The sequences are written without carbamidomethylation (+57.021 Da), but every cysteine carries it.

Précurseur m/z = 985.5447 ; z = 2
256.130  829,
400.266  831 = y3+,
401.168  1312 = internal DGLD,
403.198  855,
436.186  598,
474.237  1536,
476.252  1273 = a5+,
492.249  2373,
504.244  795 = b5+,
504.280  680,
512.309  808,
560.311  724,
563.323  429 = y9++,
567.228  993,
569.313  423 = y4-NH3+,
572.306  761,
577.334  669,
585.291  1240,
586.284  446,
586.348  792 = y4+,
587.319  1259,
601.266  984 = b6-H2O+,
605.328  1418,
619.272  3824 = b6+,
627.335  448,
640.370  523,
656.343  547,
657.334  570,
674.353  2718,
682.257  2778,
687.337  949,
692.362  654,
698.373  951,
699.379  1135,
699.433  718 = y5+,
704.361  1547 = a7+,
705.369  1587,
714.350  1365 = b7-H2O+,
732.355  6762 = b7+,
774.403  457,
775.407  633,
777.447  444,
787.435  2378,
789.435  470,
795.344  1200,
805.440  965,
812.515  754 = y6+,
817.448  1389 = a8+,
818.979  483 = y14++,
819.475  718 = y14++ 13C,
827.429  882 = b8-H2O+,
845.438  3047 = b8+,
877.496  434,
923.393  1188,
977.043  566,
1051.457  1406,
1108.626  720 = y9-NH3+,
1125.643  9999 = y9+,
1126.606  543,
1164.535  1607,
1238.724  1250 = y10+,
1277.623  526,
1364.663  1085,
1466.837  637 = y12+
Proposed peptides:
1. AFDGLDLIPSEILWRPK, probability 0.99
Theoretical neutral mass: 1969.0673 Da
Error: +3.8 ppm
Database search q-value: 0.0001
Observed mass: 1969.075 Da
Stretches of unproven order: A1-D3, G4-L5, P9-E11, R15-K17

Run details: Species of origin: Adineta vaga. Sample details: material: whole animal soluble protein extract. Proteins were digested with trypsin. The peptides were measured on timsTOF Pro.